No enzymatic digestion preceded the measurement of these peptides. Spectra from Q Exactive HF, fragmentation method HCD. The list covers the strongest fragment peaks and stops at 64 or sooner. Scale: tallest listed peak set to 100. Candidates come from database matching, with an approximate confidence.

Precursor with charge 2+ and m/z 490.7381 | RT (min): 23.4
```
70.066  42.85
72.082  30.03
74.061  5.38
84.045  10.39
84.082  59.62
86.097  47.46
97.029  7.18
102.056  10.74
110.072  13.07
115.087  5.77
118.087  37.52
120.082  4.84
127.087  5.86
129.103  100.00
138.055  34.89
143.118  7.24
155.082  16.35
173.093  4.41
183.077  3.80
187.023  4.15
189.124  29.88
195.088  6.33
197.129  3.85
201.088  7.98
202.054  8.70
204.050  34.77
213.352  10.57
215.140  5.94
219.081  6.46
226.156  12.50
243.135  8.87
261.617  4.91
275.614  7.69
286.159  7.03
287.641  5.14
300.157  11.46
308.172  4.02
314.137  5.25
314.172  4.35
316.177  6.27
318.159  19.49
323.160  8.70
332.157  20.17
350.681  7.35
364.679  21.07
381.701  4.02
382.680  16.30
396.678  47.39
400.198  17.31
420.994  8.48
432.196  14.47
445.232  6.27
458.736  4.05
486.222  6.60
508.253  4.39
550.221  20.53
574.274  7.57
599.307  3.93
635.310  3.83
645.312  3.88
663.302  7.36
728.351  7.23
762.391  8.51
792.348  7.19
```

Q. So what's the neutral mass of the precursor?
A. 979.462 Da, calculated as (m/z − 1.00728) × 2.

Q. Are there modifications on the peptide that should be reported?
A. Yes, specifically oxidation on M2.

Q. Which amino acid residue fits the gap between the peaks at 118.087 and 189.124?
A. Peak-to-peak difference 71.037; matches alanine (A), residue mass 71.037.

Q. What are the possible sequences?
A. AM[Oxidation]HGHLEAV (99%)

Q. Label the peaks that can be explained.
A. V immonium (72.082), E-H2O immonium (84.045), L/I immonium (86.097), E immonium (102.056), H immonium (110.072), y1 (118.087), b2-CH4SO (155.082), y2 (189.124), b2 (219.081), b5²⁺ (275.614), y3-H2O (300.157), int(GHL) (308.172), int(LEA) (314.172), b6²⁺ (332.157), y7²⁺ (381.701), b7²⁺ (396.678), b8²⁺ (432.196), int(HGHL) (445.232), precursor-CH4SO²⁺ (458.736), b5-CH4SO (486.222), b5 (550.221), b6-CH4SO (599.307), a6 (635.310), b6 (663.302), b7-CH4SO (728.351), y7 (762.391), b7 (792.348)

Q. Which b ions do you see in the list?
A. b2, b5, b6, b7 and b8.

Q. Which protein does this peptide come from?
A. Ankyrin repeat domain-containing protein 16 (ANKRD16, Q6P6B7), residues 179 to 187.

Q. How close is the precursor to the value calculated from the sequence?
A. Computed m/z 490.7346, giving +7.2 ppm error.

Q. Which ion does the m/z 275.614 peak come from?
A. The signal at m/z 275.614 corresponds to b5²⁺, namely the first 5 residues (AMHGH), charge 2+.